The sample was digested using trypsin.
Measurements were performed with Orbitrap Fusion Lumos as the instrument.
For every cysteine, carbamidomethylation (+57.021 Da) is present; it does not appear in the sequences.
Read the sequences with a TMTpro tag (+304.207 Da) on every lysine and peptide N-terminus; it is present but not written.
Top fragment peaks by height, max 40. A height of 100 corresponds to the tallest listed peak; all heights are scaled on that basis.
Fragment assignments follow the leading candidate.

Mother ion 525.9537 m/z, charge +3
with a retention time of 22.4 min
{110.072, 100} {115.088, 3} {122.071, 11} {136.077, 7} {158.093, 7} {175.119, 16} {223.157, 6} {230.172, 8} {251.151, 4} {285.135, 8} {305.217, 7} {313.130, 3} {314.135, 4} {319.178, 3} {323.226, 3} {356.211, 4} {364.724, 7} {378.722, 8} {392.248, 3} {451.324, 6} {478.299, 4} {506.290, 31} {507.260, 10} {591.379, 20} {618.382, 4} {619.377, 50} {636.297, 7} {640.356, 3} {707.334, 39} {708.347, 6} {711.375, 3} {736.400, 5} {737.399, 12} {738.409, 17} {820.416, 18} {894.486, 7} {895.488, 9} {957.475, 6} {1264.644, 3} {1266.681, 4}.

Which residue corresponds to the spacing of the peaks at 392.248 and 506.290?
A residue mass of 114.043, that of asparagine (N), matches the observed gap of 114.042.

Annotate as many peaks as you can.
175.12 = y1; 319.18 = y3; 507.26 = y5; 636.30 = y6; 707.33 = y7; 820.42 = y8; 957.48 = y9; 392.25 = b1; 506.29 = b2; 619.38 = b3; 378.72 = b4^2+; 158.09 = y1-17; 478.30 = a2; 591.38 = a3; 223.16 = internal LH-28; 251.15 = internal LH; 110.07 = imm(H); 305.22 = intact tag

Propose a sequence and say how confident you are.
1) SNLHIAESTSGR [99%]

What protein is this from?
Large ribosomal subunit protein uL22m (Mrpl22, Q8BU88), residues 132 to 143.

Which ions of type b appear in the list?
b1, b2, b3 and b4.

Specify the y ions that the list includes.
y1, y3, y5, y6, y7, y8 and y9.

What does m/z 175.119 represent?
Peak m/z 175.119 -> y1: the last residue (R), charge 1+.